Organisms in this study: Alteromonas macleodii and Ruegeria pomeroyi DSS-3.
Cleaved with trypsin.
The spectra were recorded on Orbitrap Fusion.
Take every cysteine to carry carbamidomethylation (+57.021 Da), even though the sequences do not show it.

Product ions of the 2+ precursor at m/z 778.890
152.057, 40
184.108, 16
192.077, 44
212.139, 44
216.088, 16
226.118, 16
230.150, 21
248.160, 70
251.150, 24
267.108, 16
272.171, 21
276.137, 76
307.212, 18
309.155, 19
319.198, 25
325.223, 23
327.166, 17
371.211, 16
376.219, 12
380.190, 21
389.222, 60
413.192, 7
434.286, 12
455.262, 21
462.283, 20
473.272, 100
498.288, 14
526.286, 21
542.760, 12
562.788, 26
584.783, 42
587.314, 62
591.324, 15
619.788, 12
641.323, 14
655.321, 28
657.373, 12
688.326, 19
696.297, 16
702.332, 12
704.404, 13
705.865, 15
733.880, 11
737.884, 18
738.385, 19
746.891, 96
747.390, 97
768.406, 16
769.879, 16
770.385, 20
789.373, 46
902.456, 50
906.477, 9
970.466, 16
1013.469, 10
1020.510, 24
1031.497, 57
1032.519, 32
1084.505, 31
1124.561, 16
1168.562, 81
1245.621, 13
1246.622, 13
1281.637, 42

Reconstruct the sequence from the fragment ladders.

The precursor has m/z 778.890 and charge 2+, which gives a neutral mass of 1555.765 Da.

Series: y; read from: C-terminus; start: water plus a proton (19.018):
y2 248.160: +229.142 = possibly K + T
y3 319.198: +71.038 = A
y4 376.219: +57.021 = G
y5 473.272: +97.053 = P
y6 587.314: +114.042 = N
y7 702.332: +115.018 = D
y8 789.373: +87.041 = S
y9 902.456: +113.083 = L/I
y10 1031.497: +129.041 = E
y11 1168.562: +137.065 = H
y12 1281.637: +113.075 = L/I
Final y -> MH+: 275.14 = possibly F + Q, or K + M(+15.99)

b ions in order from the N-terminus, measured from a proton (1.007):
b2 276.137: +275.130 = possibly F + Q, or K + M(+15.99)
b3 389.222: +113.085 = L/I
b4 526.286: +137.064 = H
b5 655.321: +129.035 = E
b6 768.406: +113.085 = L/I
b8 970.466: +202.060 = possibly A + M, or D + S
b9 1084.505: +114.039 = N

What the steps support is [275.130 Da]LHELSDNPGA[229.142 Da]; they leave the rest open. Read L as L or I.

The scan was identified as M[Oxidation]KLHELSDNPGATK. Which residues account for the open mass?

M[Oxidation]K weighs 275.130, for the gap of 275.130.
TK weighs 229.143, for the gap of 229.142.
Peptide mass: 1555.766 Da (calculated).

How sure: 0.99
Annotation:
- y2, 248.160
- y3, 319.198
- y4, 376.219
- y5, 473.272
- y6, 587.314
- y7, 702.332
- y8, 789.373
- y9, 902.456
- y10, 1031.497
- y11, 1168.562
- y11++, 584.783
- y12, 1281.637
- y12++, 641.323
- b2, 276.137
- b3, 389.222
- b4, 526.286
- b5, 655.321
- b6, 768.406
- b8, 970.466
- b9, 1084.505
- b9++, 542.760
- b11++, 619.788
- y2-H2O, 230.150
- y5-H2O, 455.262
- b2-CH4SO, 212.139
- b3-CH4SO, 325.223
- b3-H2O, 371.211
- b4-CH4SO, 462.283
- b5-CH4SO, 591.324
- b6-CH4SO, 704.404
- b9-CH4SO, 1020.510
- b12-CH4SO, 1245.621
- a4, 498.288
- precursor-CH4SO++, 746.891
- precursor-H2O++, 769.879
- precursor-NH3++, 770.385
- int. PGA, 226.118
- int. LH, 251.150
- int. HE, 267.108
- int. PGAT, 327.166
- int. LHE, 380.190
- precursor-CH4SO++ M+1, 747.390
- b12-CH4SO M+1, 1246.622